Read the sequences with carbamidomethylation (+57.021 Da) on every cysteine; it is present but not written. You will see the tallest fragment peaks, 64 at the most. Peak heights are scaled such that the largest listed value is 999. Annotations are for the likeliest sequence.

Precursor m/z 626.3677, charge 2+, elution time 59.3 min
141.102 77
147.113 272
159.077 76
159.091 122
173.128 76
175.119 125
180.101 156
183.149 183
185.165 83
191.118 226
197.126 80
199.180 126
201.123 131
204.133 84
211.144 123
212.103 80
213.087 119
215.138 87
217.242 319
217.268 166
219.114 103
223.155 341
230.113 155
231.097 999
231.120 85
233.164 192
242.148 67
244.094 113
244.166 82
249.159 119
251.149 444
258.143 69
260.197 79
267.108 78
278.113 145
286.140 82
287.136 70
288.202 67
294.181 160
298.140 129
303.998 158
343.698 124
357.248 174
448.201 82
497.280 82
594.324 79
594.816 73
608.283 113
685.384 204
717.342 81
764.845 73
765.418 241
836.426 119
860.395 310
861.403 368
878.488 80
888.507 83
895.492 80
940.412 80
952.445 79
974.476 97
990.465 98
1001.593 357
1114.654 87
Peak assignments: y1 +K = 147.113, y2 +I = 260.197, y3 +P = 357.248, y8 = 888.507, y9 +L = 1001.593, y10 +L = 1114.654, b2 +HL = 251.149, b5 +LET = 594.324, b8 +STL = 895.492, a2 = 223.155
Best candidate: HLLETSTLPIK
Reliability: high, 99%
Calculated mass: 1250.7234 Da; Mass error: -2.1 ppm; Measured neutral mass: 1250.721 Da; Residues whose order the peaks leave open: E4-T5, S6-L8

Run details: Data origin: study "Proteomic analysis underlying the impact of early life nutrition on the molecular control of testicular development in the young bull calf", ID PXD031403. Sample from Bos taurus. Peptides were produced with trypsin as the protease. The instrument was Q Exactive, and the fragmentation method was HCD.